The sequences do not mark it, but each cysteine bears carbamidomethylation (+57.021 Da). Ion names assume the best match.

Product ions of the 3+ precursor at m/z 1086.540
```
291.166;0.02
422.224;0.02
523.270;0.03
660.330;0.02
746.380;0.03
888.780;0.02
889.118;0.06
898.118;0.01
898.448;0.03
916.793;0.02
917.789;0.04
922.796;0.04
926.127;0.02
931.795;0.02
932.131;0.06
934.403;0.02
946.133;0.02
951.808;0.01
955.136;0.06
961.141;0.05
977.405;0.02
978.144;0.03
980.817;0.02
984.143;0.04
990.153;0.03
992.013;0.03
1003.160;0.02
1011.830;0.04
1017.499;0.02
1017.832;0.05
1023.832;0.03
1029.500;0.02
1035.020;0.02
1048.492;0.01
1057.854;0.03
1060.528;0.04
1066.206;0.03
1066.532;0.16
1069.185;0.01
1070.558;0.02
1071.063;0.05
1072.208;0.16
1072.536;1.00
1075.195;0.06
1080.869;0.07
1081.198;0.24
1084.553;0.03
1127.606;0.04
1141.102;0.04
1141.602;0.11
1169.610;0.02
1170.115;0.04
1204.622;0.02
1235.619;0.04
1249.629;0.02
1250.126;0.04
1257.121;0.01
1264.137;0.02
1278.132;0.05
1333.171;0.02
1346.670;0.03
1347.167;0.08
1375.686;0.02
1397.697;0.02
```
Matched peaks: -
Candidate: no reliable match
Measured neutral mass: 3256.598 Da

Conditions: The proteins underwent trypsin digestion. Mass spectrometer Orbitrap Exploris 480, fragmentation HCD.